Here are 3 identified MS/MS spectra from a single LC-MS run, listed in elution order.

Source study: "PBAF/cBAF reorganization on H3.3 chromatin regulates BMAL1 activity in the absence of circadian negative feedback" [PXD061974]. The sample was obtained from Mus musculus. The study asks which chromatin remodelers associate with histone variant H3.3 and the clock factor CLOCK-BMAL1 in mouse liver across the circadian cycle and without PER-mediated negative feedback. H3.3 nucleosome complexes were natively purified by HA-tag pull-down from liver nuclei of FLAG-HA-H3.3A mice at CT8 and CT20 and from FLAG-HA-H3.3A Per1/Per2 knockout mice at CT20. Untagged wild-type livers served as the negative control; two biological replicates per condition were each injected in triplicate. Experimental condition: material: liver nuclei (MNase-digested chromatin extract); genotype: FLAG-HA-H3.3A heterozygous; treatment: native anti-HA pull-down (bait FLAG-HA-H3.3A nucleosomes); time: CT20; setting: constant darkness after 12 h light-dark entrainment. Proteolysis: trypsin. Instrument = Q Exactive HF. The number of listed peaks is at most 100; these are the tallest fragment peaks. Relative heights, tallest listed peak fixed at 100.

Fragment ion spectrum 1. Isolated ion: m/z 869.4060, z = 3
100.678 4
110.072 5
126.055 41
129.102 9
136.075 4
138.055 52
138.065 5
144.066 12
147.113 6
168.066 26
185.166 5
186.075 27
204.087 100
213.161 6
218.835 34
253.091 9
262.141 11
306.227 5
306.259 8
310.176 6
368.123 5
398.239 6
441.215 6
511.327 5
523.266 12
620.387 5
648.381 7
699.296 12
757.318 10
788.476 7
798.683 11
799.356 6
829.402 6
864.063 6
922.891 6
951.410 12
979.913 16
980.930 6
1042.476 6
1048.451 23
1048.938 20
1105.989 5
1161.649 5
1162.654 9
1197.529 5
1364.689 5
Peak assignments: {"y4+": 523.266, "y7++": 441.215, "y17++": 922.891, "y18++": 951.410, "y19++": 979.913, "y20++": 1048.451, "y23++": 1197.529, "y23+++": 798.683, "b2+": 213.161, "b4+": 398.239, "b5+": 511.327, "b6+": 648.381, "b21++": 1042.476, "a2+": 185.166, "a6+": 620.387, "immonium H": 110.072, "immonium Y": 136.075}
Suggested sequence: VLGQLHGGPSSC(+57.02)SATGTN(+0.98)RSDQYGR (prob. 0.85)
Mods: carbamidomethylation on C12 and deamidation on N18; Chemical formula: C105H168N36O40S; Monoisotopic mass: 2605.1939 Da; Matched intensity: 23%; Backbone bonds with an ion: 8 of 24; From protein: Protease 1 (P15636); Position in protein: 410-434

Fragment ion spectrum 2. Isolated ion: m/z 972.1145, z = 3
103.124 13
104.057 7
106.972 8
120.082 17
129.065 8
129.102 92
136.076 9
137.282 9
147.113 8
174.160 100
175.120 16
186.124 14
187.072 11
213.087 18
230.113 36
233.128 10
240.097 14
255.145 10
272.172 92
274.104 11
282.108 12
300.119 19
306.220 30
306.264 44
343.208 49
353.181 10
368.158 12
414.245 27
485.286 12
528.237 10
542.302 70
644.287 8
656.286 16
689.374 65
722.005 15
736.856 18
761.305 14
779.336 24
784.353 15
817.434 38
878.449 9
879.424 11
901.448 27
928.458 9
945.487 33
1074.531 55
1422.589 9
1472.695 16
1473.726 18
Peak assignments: {"y1+": 175.120, "y2+": 272.172, "y3+": 343.208, "y4+": 414.245, "y5+": 485.286, "y6+": 542.302, "y7+": 689.374, "y8+": 817.434, "y9+": 945.487, "y10+": 1074.531, "y14+": 1472.695, "y14++": 736.856, "b2+": 187.072, "b3+": 274.104, "b8+": 779.336, "y2-NH3+": 255.145, "y9-NH3+": 928.458, "b8-H2O+": 761.305, "b15-H2O+": 1422.589, "int(GA)": 129.065, "int(PD)": 213.087, "int(PDS-H2O)": 282.108, "int(PDS)": 300.119, "int(PDSVEQ)": 656.286, "immonium F": 120.082}
Suggested sequence: GESFDSGVSSSIGTEPDSVEQQFGAAAPR via the M+2 peak (prob. 0.99)
Mods: none; Chemical formula: C122H186N34O49; Monoisotopic mass: 2911.3108 Da; Matched intensity: 56%; Backbone bonds with an ion: 14 of 28; From protein: Zinc finger and BTB domain-containing protein 20 (Zbtb20, Q8K0L9); Position in protein: 372-400

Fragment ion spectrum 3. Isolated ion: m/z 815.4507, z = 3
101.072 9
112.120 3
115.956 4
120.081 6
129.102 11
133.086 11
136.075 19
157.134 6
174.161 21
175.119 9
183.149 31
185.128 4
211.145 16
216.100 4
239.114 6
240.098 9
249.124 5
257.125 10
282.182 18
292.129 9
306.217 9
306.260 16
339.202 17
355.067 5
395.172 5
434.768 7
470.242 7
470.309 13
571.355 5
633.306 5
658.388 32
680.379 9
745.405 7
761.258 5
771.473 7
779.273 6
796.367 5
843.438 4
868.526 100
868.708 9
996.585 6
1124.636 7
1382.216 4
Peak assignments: {"y1+": 175.119, "y4+": 470.309, "y5+": 571.355, "y6+": 658.388, "y7+": 771.473, "y8+": 868.526, "y8++": 434.768, "y9+": 996.585, "y10+": 1124.636, "b2+": 185.128, "b3+": 282.182, "a2+": 157.134, "int(LP-CO)": 183.149, "int(LP)": 211.145, "int(QQ)": 257.125, "int(YQ)": 292.129, "int(PIQ)": 339.202, "int(PIQM)": 470.242, "int(PIQMY)": 633.306, "int(PLPIQM)": 680.379, "int(PIQMYY)": 796.367, "immonium Q": 101.072, "immonium Y": 136.075}
Suggested sequence: ALPLPIQMYYQQQPISTPVVR via the M+2 peak (prob. 0.98)
Mods: none; Chemical formula: C113H180N28O30S; Monoisotopic mass: 2441.3141 Da; Matched intensity: 70%; Backbone bonds with an ion: 10 of 20; From protein: AT-rich interactive domain-containing protein 2 (Arid2, E9Q7E2); Position in protein: 603-623